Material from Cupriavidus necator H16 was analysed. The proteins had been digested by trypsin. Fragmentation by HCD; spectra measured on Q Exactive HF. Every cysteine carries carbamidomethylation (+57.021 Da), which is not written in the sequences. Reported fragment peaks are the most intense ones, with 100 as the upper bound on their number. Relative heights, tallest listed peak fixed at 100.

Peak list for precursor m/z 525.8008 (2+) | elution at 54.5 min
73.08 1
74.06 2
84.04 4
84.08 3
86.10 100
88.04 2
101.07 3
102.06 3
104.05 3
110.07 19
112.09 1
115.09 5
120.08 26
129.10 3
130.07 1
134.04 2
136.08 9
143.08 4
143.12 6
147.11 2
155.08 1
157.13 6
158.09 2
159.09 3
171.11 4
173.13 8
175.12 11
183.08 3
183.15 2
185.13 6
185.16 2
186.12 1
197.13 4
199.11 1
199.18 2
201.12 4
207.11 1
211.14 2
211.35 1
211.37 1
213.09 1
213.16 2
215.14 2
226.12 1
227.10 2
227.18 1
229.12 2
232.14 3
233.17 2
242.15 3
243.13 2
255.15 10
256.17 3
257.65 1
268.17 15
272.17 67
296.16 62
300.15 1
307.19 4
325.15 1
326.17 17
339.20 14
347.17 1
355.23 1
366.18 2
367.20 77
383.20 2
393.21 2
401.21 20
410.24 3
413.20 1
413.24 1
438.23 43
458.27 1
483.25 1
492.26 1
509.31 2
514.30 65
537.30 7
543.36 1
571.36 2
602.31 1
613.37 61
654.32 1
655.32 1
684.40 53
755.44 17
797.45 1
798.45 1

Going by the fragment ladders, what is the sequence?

A neutral mass of 1049.587 Da follows from the precursor at m/z 525.8008 with charge 2+.

y ions in order from the C-terminus, measured from water plus a proton (19.018):
y1 175.12: +156.10 = R
y2 272.17: +97.05 = P
y3 401.21: +129.04 = E
y4 514.30: +113.09 = L/I
y5 613.37: +99.07 = V
y6 684.40: +71.03 = A
y7 755.44: +71.04 = A
From the last y ion to the intact peptide (MH+): 295.15 = a stretch that the mass alone does not identify

b series | from N-terminus | start H+ (1.007):
b ion 183.08: +182.07 = a stretch that the mass alone does not identify
b ion 296.16: +113.08 = L/I
b ion 367.20: +71.04 = A
b ion 438.23: +71.03 = A
b ion 537.30: +99.07 = V

That gives (182.07 Da)LAAVLEPR; these steps do not settle the rest. L is written for L/I.

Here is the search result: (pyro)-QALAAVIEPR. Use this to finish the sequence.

182.07 Da is (pyro)-QA, whose residues add up to 182.069.
Whole peptide: calculated 1049.587 Da, measured 1049.587.

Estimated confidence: confident
Ions assigned:
175.12	y1 +R
272.17	y2 +P
401.21	y3 +E
514.30	y4 +I
613.37	y5 +V
307.19	y5^2+
684.40	y6 +A
755.44	y7 +A
183.08	b2 +(pyro)-QA
296.16	b3 +L
367.20	b4 +A
438.23	b5 +A
537.30	b6 +V
158.09	y1-NH3
255.15	y2-NH3
383.20	y3-H2O
84.04	a1
155.08	a2
268.17	a3
339.20	a4
410.24	a5
509.31	a6
115.09	internal-AA-CO
143.08	internal-AA
143.12	internal-AV-CO
157.13	internal-AL-CO
171.11	internal-AV
185.13	internal-AL
185.16	internal-VI-CO
199.11	internal-EP-CO
213.16	internal-VI
215.14	internal-IE-CO
227.10	internal-EP
242.15	internal-AAV
243.13	internal-IE
256.17	internal-ALA
355.23	internal-LAAV
413.24	internal-AVIE
86.10	immonium L/I
101.07	immonium Q
102.06	immonium E
112.09	immonium R-NH3